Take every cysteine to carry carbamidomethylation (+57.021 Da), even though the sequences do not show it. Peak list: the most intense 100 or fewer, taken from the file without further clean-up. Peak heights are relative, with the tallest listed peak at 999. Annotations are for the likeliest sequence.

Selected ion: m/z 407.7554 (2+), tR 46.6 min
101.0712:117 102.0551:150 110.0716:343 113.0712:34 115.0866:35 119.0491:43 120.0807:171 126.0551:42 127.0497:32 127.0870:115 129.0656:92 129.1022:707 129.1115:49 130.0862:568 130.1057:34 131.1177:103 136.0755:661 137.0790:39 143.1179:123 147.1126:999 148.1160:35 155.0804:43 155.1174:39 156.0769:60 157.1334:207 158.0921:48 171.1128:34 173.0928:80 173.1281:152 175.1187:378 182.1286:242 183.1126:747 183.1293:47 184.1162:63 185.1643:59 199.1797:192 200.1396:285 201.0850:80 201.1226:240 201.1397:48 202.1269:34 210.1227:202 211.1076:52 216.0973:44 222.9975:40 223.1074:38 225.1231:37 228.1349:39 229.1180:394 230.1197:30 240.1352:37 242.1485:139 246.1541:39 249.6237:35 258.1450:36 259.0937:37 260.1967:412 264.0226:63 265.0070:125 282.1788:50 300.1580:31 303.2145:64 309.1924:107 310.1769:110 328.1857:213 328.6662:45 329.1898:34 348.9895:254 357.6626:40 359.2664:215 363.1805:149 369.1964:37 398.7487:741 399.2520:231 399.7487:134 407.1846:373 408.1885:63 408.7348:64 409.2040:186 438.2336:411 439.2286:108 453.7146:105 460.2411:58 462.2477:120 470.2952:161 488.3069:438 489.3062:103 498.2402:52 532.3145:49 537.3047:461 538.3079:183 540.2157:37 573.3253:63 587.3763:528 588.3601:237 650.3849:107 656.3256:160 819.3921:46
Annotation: 147.1126 is y1 +K, 260.1967 is y2 +I, 359.2664 is y3 +V, 488.3069 is y4 +E, 587.3763 is y5 +V, 228.1349 is b2 +QV, 129.1022 is y1-H2O, 130.0862 is y1-NH3, 470.2952 is y4-H2O, 210.1227 is b2-H2O, 211.1076 is b2-NH3, 309.1924 is b3-H2O, 310.1769 is b3-NH3, 438.2336 is b4-H2O, 537.3047 is b5-H2O, 650.3849 is b6-H2O, 101.0712 is a1, 200.1396 is a2, 398.7487 is parent-H2O++, 201.1226 is internal VE-CO, 229.1180 is internal VE, 328.1857 is internal VVE, 102.0551 is immonium E, 130.1057 is y1-H2O iso1, 148.1160 is y1 iso1, 202.1269 is internal VE-CO iso1, 230.1197 is internal VE iso1, 329.1898 is internal VVE iso1, 399.2520 is parent-H2O++ iso1, 489.3062 is y4 iso1, 538.3079 is b5-H2O iso1
Proposed sequence: QVVEVIK (95%)
Chemical formula: C37H67N9O11 | Calculated mass: 813.4960 Da | Precursor mass error: +0.3 ppm | Share of listed intensity explained: 52% | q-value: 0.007 | Neutral mass: 813.496 Da

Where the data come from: Proteolytic enzyme: trypsin. Fragmentation: HCD; instrument: Q Exactive HF.